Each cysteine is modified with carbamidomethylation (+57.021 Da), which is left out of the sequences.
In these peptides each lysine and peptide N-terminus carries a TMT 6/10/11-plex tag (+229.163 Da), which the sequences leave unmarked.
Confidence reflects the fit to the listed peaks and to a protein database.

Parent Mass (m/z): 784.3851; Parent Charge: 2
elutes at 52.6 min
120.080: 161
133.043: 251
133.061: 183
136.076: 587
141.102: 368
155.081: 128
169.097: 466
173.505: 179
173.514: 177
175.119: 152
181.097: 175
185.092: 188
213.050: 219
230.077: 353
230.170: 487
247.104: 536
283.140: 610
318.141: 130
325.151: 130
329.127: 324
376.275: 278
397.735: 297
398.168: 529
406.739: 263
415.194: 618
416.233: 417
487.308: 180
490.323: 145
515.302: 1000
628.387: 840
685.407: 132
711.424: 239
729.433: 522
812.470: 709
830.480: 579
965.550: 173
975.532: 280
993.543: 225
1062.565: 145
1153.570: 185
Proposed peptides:
#1 GEVITTYCPANN (confidence 99%)
Calculated mass: 1566.7551 Da | Intensity explained: 80% | From protein: Alpha-aminoadipic semialdehyde dehydrogenase (ALDH7A1, P49419) | Organism: Homo sapiens | Neutral mass: 1566.756 Da | Peptide ends: one end was not made by the enzyme | Order not shown by the fragments: G1-E2
Peak annotations: {"y1": 133.061, "y2": 247.104, "y3": 318.141, "y4": 415.194, "b2": 416.233, "b3": 515.302, "b4": 628.387, "b5": 729.433, "b6": 830.480, "b7": 993.543, "b8": 1153.570, "y2-NH3": 230.077, "y4-NH3": 398.168, "b5-H2O": 711.424, "b6-H2O": 812.470, "b7-H2O": 975.532, "a3": 487.308, "a7": 965.550, "int PA-CO": 141.102, "int PA": 169.097, "int PAN": 283.140, "int CPA": 329.127, "immonium C(cam)": 133.043, "immonium Y": 136.076, "intact tag": 230.170}

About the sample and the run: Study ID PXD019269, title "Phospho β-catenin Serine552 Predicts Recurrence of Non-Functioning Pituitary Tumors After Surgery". Sampled organism(s): Homo sapiens. Sample conditions: material: pituitary tumour tissue; clinical group: non-functioning pituitary tumour; extract: TiO2 phosphopeptide enrichment; tmt channels: non-invasive/non-recurrent (126), invasive (127, 129), recurrent (130); fraction: bRPLC fraction 2. The digestion used trypsin. Note that the data were acquired on LTQ Orbitrap with HCD fragmentation.